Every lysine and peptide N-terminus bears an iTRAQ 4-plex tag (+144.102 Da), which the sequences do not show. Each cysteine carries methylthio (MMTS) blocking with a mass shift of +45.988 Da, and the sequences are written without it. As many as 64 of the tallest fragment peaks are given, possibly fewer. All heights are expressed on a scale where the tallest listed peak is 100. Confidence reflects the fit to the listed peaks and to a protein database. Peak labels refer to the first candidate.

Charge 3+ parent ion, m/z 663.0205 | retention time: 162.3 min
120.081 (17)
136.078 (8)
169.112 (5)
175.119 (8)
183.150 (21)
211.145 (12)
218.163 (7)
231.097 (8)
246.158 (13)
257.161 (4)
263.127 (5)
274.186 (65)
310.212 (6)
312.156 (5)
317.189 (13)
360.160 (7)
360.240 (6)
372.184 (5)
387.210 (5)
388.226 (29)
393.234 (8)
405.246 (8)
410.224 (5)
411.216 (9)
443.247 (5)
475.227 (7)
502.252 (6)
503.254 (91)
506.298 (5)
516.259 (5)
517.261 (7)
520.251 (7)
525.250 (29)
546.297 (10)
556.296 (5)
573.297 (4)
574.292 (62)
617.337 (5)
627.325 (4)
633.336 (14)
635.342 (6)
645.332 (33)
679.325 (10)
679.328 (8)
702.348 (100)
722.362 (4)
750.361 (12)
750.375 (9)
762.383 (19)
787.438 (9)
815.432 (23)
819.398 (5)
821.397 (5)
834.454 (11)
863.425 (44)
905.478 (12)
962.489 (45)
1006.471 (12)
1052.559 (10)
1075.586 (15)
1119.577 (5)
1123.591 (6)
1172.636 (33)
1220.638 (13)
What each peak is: 175.119 y1+; 274.186 y2+; 520.251 y4+; 633.336 y5+; 762.383 y6+; 863.425 y7+; 962.489 y8+; 1075.586 y9+; 1172.636 y10+; 246.158 b1+; 317.189 b2+; 388.226 b3+; 503.254 b4+; 574.292 b5+; 645.332 b6+; 702.348 b7+; 815.432 b8+; 257.161 y2-NH3+; 372.184 y3-NH3+; 627.325 b6-H2O+; 218.163 a1+; 360.240 a3+; 546.297 a5+; 617.337 a6+; 787.438 a8+; 211.145 internal-LP; 231.097 internal-TE; 310.212 internal-PIV; 360.160 internal-LMD; 443.247 internal-IVTE
Match: TAADAAGLPIVTELMDVR [almost certain, 99%]
Chemical formula: C83[13C]3H147N22[15N]O28S
Error: -9.1 ppm
From protein: 3-deoxy-7-phosphoheptulonate synthase (aroF, A0A2W1K5J3)
Protein positions: 152-169

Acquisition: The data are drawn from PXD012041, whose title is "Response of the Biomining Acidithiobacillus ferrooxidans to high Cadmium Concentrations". In terms of species, the sample is from Acidithiobacillus ferrooxidans ATCC 53993. Sample conditions: strain: ATCC 53993; material: cells; itraq mix: control (114), adapted to 100 mM CdSO4 (115), 60 min shock in 75 mM CdSO4 (116). The enzyme used for digestion was trypsin. The instrument in this experiment was TripleTOF 5600.